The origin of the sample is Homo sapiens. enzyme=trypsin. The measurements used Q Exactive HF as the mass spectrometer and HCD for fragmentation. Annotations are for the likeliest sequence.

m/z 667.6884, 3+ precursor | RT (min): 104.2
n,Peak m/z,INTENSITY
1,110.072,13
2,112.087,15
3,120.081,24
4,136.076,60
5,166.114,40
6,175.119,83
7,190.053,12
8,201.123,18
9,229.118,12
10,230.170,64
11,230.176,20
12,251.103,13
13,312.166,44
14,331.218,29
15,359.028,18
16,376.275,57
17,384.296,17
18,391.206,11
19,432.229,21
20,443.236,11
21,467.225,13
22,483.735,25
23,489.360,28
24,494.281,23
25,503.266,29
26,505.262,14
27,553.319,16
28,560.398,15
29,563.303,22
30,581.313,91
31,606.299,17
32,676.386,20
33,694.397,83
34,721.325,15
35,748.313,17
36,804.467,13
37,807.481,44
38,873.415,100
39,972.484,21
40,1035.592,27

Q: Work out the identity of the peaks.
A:
y(1) 175.119
y(2)++ 166.114
y(4)++ 312.166
y(7)++ 483.735
y(12)+++ 503.266
b(1) 331.218
b(2) 494.281
b(3) 581.313
b(4) 694.397
b(5) 807.481
b(7) 1035.592
y(3)-NH3 443.236
y(4)-NH3 606.299
y(5)-NH3 721.325
b(3)-H2O 563.303
b(4)-H2O 676.386
a(3) 553.319
internal-SL 201.123
internal-LD 229.118
internal-YS 251.103
imm. R-NH3 112.087
imm. Y 136.076
cleaved tag 230.170

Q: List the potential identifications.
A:
1. (tmt)-TYSLLLDVEDYERR (99%)